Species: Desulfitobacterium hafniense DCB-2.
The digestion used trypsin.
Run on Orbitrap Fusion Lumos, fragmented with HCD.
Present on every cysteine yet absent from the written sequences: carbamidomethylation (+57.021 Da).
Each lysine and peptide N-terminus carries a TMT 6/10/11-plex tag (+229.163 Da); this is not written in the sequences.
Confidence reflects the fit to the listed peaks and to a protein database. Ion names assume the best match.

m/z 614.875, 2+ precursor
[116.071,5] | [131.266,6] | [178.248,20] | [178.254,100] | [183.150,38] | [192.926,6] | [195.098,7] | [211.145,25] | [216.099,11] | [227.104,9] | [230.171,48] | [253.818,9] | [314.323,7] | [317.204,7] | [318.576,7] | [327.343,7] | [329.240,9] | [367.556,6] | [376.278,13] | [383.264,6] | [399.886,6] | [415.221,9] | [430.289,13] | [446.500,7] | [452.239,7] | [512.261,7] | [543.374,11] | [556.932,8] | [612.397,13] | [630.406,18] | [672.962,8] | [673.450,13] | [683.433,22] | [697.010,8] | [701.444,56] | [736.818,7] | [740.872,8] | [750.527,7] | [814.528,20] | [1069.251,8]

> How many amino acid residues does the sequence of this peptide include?
Residues: 10.

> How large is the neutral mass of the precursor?
From (m/z − 1.00728) × 2 we get 1227.735 Da.

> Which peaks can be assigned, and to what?
415.221: y(4)
317.204: b(1) +S
430.289: b(2) +L
543.374: b(3) +I
630.406: b(4) +S
701.444: b(5) +A
814.528: b(6) +I
612.397: b(4)-H2O
683.433: b(5)-H2O
673.450: a(5)
230.171: cleaved tag

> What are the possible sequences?
SLISAIPIAD - 0.99

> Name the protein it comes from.
Oligopeptide/dipeptide ABC transporter, ATPase subunit (Dhaf_3017, B8FZX9), residues 253 to 262.

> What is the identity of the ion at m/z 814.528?
At m/z 814.528 the ion is b(6), which denotes the first 6 residues (SLISAI), charge 1+.

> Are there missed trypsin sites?
Missed cleavages: none.

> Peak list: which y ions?
y4.